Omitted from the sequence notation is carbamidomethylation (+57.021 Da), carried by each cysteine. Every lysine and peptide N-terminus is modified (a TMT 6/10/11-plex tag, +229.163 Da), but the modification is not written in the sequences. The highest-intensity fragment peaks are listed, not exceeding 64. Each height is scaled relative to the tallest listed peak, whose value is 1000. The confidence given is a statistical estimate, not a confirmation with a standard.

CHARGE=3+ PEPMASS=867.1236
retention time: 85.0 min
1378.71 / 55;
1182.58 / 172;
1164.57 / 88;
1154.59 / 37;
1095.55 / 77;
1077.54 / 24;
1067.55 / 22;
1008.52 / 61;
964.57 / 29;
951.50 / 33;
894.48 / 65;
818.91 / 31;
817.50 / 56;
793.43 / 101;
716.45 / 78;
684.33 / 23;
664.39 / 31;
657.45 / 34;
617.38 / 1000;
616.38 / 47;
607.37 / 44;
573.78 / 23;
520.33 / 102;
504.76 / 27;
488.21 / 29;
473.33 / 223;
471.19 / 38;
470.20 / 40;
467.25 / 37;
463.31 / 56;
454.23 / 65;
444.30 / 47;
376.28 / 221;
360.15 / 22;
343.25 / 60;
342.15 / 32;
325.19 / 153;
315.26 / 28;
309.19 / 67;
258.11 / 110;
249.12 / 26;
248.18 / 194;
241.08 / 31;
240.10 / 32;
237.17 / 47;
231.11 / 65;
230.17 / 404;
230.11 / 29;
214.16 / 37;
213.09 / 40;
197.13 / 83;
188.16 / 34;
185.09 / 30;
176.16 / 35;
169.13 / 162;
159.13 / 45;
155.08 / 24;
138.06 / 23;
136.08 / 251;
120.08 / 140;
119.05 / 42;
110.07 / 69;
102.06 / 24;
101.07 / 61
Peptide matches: {"ITYGETGGSSPVQEFTVPGSK": "99%"}
Modifications: only the fixed ones
Formula: C110[13C]8H185N25[15N]2O38
Calculated mass: 2598.3583 Da
Bonds covered: 18 of 20
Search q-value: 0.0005
Precursor neutral mass: 2598.349 Da
Residues whose order the peaks leave open: P11-V12, Q13-E14
Fragment matches:
m/z 617.38: y4
m/z 230.17: intact tag
m/z 136.08: Imm-Y
m/z 376.28: y1
m/z 1182.58: b10
m/z 169.13: int(PV-CO)
m/z 325.19: int(PVQ)
m/z 120.08: Imm-F
m/z 258.11: int(QE)
m/z 520.33: y3
m/z 793.43: b5
m/z 1164.57: b10-H2O
m/z 197.13: int(PV)
m/z 716.45: y5
m/z 1095.55: b9
m/z 309.19: y4²⁺
m/z 894.48: b6
m/z 454.23: int(PVQE)
m/z 231.11: int(FT-H2O)
m/z 1008.52: b8
m/z 101.07: Imm-Q
m/z 343.25: b1
m/z 817.50: y6
m/z 463.31: y2
m/z 1378.71: b12
m/z 444.30: b2
m/z 607.37: b3
m/z 1154.59: a10
m/z 951.50: b7
m/z 240.10: int(QE-H2O)
m/z 664.39: b4
m/z 185.09: int(SP)
m/z 964.57: y7
m/z 230.11: int(QE-CO)
m/z 315.26: a1
m/z 249.12: int(FT)
m/z 102.06: Imm-E
m/z 155.08: int(PG)
m/z 1077.54: b9-H2O
m/z 1067.55: a9

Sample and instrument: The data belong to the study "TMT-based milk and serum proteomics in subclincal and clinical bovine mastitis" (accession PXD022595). Organism(s): Bos taurus. Recorded for this sample: material: serum. For digestion, trypsin was used. For these measurements the instrument was Q Exactive.